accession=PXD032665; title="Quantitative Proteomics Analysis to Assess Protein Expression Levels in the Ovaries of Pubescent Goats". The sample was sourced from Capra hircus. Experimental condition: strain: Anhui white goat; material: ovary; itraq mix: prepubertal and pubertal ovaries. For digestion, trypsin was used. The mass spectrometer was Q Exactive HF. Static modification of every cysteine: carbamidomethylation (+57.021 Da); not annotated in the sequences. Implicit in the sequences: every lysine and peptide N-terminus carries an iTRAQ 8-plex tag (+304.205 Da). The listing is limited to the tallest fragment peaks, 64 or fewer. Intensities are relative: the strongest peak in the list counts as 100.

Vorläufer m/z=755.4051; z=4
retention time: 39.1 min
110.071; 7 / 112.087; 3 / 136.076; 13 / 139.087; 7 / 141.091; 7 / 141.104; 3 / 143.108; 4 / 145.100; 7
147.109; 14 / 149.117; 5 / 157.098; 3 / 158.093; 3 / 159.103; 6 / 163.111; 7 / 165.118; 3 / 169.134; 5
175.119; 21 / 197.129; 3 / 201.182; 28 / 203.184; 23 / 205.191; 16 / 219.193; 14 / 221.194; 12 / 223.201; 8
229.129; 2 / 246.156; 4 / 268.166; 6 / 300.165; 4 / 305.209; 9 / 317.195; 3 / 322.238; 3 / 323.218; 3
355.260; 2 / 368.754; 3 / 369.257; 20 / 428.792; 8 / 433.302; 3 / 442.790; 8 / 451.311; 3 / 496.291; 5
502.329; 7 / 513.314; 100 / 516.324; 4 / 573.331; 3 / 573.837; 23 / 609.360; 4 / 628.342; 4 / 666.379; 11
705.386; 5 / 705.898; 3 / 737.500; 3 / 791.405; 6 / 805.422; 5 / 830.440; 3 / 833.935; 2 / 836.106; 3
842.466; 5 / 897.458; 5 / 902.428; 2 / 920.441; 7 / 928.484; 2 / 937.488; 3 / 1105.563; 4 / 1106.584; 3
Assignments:
175.119,y1 +R
246.156,y2 +A
317.195,y3 +A
159.103,y3(2+)
513.314,y5 +PV
628.342,y6 +D
791.405,y7 +Y
920.441,y8 +E
705.386,y10(2+) +GK
737.500,b1 +K
369.257,b1(2+)
442.790,b2(2+) +F
516.324,b3(2+) +F
573.837,b4(2+) +D
609.360,b5(2+) +A
666.379,b6(2+) +N
805.422,b8(2+) +YD
833.935,b9(2+) +G
836.106,b13(3+)
158.093,y1-NH3
229.129,y2-NH3
300.165,y3-NH3
496.291,y5-NH3
902.428,y8-H2O
169.134,int. PV-CO
197.129,int. PV
268.166,int. PVA
112.087,imm(R-NH3)
136.076,imm(Y)
305.209,cleaved tag
Ranking: {"KFFDANYDGKEYDPVAAR": "99%"}
PTMs: only the fixed ones
Formula: C117[13C]21H208N33[15N]3O39
Error: -3.4 ppm
Explained intensity: 56%
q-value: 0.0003
Residues whose order the peaks leave open: Y7-D8, P14-V15